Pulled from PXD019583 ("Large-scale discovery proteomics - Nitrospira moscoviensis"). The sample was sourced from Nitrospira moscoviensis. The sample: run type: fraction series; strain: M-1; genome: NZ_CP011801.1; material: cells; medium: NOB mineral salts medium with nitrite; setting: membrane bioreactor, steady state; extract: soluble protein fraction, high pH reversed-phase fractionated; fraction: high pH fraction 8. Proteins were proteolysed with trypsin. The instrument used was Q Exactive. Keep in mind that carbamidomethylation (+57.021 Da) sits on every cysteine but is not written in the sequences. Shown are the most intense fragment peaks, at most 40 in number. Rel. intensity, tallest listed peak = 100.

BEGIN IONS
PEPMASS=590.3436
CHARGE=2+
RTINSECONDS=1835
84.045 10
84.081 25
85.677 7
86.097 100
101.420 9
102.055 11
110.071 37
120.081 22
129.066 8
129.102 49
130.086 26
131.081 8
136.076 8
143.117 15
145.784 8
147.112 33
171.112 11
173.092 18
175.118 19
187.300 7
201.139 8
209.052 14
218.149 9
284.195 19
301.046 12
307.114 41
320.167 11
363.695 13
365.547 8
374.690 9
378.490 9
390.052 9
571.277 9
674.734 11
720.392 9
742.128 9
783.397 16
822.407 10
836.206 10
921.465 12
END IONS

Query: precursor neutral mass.
Mass (neutral) 1178.673 Da, computed as (m/z − 1.00728) × 2.

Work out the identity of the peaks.
imm. K-NH3 (84.08), imm. L/I (86.10), imm. H (110.07), y1-H2O (129.10), y1-NH3 (130.09), a2 (143.12), y1 (147.11), b2 (171.11), y2 (218.15), b3 (284.20), y8++ (363.70)

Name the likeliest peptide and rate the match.
* GLILGHGGGSLAK [99%]